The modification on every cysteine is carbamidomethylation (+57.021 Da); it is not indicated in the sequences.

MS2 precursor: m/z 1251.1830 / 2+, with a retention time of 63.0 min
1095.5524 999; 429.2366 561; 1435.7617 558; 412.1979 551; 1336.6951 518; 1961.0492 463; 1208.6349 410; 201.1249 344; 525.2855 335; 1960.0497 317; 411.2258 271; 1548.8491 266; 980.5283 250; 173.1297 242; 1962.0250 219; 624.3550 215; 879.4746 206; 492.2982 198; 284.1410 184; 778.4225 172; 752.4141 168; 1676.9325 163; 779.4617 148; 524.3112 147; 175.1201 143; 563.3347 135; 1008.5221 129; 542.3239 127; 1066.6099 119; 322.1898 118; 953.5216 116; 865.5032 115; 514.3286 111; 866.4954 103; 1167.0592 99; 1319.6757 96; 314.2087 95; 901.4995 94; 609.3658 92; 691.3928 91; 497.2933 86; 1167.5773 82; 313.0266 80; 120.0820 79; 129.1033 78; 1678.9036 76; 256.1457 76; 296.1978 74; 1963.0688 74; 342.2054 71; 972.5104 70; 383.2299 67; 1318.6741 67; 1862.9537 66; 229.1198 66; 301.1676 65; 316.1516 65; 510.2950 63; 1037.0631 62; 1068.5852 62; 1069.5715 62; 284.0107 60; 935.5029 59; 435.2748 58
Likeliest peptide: SILDLPWQIVQISETSQAGLFR
Estimated confidence: almost certain
Elemental formula: C114H181N29O34
Theoretical neutral mass: 2500.3326 Da
Precursor mass error: +7.5 ppm
Cleavages seen: 18 of 21
From protein: DNA polymerase epsilon catalytic subunit A (POLE, Q07864)
Position in protein: 1325-1346
Taxon: Homo sapiens
Ions assigned: [(1095.5524, "y10"), (429.2366, "b4"), (1435.7617, "y13"), (412.1979, "int(PWQ)"), (1336.6951, "y12"), (1961.0492, "y17+i"), (1208.6349, "y11"), (201.1249, "b2"), (525.2855, "int(LPWQ)"), (1960.0497, "y17"), (411.2258, "b4-H2O"), (1548.8491, "y14"), (980.5283, "y17^2"), (173.1297, "a2"), (624.3550, "int(PWQIV)"), (879.4746, "y8"), (492.2982, "y4"), (284.1410, "int(PW)"), (778.4225, "y7"), (752.4141, "int(PWQIVQ)"), (524.3112, "b5-H2O"), (175.1201, "y1"), (563.3347, "y5"), (1008.5221, "y9"), (542.3239, "b5"), (1066.6099, "b9"), (322.1898, "y2"), (953.5216, "b8"), (514.3286, "a5"), (1319.6757, "y12-NH3"), (314.2087, "b3"), (691.3928, "y6"), (120.0820, "imm F"), (256.1457, "int(PW-CO)"), (296.1978, "b3-H2O"), (342.2054, "int(ILD)"), (1318.6741, "y12-H2O"), (229.1198, "int(LD)"), (1037.0631, "y18^2"), (935.5029, "b8-H2O"), (435.2748, "y3")]

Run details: Sample source (organism): Homo sapiens. Enzyme: trypsin. Peptide fragmentation: HCD.